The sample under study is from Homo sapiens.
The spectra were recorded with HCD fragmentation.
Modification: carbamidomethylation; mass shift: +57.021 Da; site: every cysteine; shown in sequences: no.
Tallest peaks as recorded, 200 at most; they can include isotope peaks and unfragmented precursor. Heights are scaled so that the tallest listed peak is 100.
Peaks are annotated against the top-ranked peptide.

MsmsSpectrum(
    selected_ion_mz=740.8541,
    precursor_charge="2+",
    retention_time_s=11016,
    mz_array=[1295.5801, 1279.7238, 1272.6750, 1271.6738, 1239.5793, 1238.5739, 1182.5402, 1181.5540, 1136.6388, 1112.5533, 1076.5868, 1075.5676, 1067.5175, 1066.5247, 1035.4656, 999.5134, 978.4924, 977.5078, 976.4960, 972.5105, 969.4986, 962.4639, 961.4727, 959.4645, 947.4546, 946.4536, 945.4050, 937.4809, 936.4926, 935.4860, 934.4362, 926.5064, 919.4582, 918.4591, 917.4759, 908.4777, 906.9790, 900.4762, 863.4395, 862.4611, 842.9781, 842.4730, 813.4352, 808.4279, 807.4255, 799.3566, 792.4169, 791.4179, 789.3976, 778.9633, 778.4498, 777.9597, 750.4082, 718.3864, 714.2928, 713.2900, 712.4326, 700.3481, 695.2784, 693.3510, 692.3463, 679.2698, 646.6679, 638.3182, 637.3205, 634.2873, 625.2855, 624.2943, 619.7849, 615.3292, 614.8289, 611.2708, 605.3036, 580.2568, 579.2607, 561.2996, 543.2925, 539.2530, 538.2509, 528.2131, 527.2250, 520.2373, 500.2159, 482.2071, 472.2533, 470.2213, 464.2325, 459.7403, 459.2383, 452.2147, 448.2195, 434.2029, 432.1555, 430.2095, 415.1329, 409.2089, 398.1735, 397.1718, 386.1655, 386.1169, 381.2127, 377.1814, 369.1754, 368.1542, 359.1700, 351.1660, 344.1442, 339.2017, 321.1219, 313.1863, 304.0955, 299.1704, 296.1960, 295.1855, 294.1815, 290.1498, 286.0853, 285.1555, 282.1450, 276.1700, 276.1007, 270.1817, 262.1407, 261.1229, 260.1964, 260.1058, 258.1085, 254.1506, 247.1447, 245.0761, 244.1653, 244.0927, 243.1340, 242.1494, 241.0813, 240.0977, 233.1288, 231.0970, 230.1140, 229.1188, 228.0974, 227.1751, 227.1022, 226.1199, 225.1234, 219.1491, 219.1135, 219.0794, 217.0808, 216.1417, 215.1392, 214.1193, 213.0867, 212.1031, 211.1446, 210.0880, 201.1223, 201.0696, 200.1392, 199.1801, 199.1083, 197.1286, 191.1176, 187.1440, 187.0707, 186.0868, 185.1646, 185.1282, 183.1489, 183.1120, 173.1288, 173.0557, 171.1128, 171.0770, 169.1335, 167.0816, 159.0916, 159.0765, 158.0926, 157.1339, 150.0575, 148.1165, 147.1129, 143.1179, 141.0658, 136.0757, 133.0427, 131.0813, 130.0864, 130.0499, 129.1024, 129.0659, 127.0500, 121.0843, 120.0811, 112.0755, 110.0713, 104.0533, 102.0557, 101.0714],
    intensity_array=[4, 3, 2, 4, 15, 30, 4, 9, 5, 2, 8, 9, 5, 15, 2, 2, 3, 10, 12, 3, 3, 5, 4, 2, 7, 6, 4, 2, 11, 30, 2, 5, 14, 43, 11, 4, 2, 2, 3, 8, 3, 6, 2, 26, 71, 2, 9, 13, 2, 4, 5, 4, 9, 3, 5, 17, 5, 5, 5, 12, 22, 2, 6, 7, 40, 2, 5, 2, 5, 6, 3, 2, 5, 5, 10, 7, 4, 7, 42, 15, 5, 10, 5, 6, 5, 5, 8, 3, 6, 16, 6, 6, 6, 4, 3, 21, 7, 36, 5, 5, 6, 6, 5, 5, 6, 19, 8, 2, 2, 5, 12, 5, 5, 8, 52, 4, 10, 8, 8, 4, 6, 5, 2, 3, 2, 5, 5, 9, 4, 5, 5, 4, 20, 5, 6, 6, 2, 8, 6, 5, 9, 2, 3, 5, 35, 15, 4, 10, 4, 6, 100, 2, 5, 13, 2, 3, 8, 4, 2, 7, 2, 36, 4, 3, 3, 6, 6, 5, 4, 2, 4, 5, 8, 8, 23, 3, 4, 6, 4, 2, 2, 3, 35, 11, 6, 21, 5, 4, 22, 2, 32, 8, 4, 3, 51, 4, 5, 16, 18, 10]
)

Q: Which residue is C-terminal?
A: It is lysine (K).

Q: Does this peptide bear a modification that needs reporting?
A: Yes, it bears deamidation on N4.

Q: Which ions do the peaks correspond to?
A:
m/z 147.1129: y1
m/z 294.1815: y2
m/z 409.2089: y3
m/z 538.2509: y4
m/z 637.3205: y5
m/z 750.4082: y6
m/z 807.4255: y7
m/z 935.4860: y8
m/z 1066.5247: y9
m/z 1181.5540: y10
m/z 1238.5739: y11
m/z 619.7849: y11++
m/z 243.1340: b2
m/z 129.1024: y1-H2O
m/z 130.0864: y1-NH3
m/z 276.1700: y2-H2O
m/z 520.2373: y4-H2O
m/z 917.4759: y8-H2O
m/z 918.4591: y8-NH3
m/z 459.2383: y8-H2O++
m/z 611.2708: y11-NH3++
m/z 225.1234: b2-H2O
m/z 282.1450: b3-H2O
m/z 397.1718: b4-H2O
m/z 528.2131: b5-H2O
m/z 713.2900: b7-H2O
m/z 102.0557: a1
m/z 215.1392: a2
m/z 143.1179: internal LG-CO
m/z 158.0926: internal QG-CO
m/z 171.1128: internal LG
m/z 173.0557: internal GN(deam)
m/z 186.0868: internal QG
m/z 201.1223: internal VE-CO
m/z 217.0808: internal ED-CO
m/z 229.1188: internal VE
m/z 245.0761: internal ED
m/z 260.1058: internal MQ
m/z 270.1817: internal GLV
m/z 299.1704: internal QGL
m/z 304.0955: internal GN(deam)M
m/z 344.1442: internal VED
m/z 430.2095: internal MQGL
m/z 432.1555: internal GN(deam)MQ
m/z 101.0714: imm(Q)
m/z 104.0533: imm(M)
m/z 120.0811: imm(F)
m/z 121.0843: imm(F) 13C
m/z 148.1165: y1 13C
m/z 216.1417: a2 13C
m/z 295.1855: y2 13C
m/z 398.1735: b4-H2O 13C
m/z 459.7403: y8-H2O++ 13C
m/z 539.2530: y4 13C
m/z 638.3182: y5 13C
m/z 714.2928: b7-H2O 13C
m/z 808.4279: y7 13C
m/z 919.4582: y8-NH3 13C
m/z 936.4926: y8 13C
m/z 1239.5793: y11 13C

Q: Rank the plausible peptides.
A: ELGN(deam)MQGLVEDFK (99%)

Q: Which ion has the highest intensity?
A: What appears at m/z 215.1392 is a2, namely the first 2 residues (EL), charge 1+, minus CO.